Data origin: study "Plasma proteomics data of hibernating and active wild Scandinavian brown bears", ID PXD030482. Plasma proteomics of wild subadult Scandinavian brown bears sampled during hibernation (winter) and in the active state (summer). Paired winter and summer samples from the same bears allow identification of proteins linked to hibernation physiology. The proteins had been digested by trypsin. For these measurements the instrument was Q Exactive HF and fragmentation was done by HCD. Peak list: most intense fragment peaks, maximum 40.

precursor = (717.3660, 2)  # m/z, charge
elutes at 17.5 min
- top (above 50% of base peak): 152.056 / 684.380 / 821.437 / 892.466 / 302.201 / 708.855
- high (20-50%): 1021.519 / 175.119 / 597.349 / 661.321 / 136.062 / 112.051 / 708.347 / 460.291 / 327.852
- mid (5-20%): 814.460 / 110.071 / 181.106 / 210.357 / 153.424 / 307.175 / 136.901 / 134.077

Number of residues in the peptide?
Number of residues: 13.

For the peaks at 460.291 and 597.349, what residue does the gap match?
Taking the difference yields 137.058, in agreement with histidine (H), residue mass 137.059.

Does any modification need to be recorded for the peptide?
No modifications to list.

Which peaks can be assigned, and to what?
175.119: y1, 460.291: y4, 597.349: y5, 684.380: y6, 821.437: y7, 892.466: y8, 1021.519: y9, 708.855: precursor-NH3++, 110.071: imm H

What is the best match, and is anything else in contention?
LGNQEAHSHTALR
Estimated probability: 0.99
Also possible: none in contention

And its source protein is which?
Serpin family F member 2 (SERPINF2, A0A452RKW1, Ursus americanus), residues 52 to 64.

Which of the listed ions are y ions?
y1, y4, y5, y6, y7, y8 and y9.